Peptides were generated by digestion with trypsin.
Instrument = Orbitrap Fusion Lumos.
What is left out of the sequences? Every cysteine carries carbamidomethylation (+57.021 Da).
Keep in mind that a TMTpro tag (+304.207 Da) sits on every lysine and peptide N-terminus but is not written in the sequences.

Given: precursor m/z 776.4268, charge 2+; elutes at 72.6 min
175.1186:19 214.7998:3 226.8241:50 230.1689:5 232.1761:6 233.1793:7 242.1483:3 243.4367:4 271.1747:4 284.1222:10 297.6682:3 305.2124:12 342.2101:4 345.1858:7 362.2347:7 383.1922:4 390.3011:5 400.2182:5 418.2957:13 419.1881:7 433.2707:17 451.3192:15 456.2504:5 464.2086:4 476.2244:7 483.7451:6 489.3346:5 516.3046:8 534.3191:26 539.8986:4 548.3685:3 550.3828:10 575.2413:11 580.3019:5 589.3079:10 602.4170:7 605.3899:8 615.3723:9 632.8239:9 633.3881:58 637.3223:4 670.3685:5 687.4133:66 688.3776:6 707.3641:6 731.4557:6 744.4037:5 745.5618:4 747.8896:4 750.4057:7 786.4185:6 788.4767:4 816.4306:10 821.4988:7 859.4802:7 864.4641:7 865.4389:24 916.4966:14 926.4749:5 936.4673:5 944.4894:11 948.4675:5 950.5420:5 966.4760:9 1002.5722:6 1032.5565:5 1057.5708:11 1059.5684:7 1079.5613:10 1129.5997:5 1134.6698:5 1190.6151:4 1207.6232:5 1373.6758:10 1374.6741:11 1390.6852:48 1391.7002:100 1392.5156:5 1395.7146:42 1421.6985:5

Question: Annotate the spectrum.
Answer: [(175.1186, "y1"), (687.4133, "y6"), (1059.5684, "y10"), (1190.6151, "y11"), (362.2347, "b1"), (580.3019, "b3"), (637.3223, "b4"), (750.4057, "b5"), (865.4389, "b6"), (966.4760, "b7"), (1079.5613, "b8"), (271.1747, "y2-NH3"), (342.2101, "y3-NH3"), (456.2504, "y4-NH3"), (948.4675, "b7-H2O"), (305.2124, "whole tag")]

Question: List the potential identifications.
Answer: {"GMSGLDTLNALR": "99%"}
Probable co-eluting peptide: LALEGVDVK/2 at m/z 776.48, with y2 550.3828, b3 602.4170, b4 731.4557, b5 788.4767, y5 821.4988, y6 950.5420, b7 1002.5722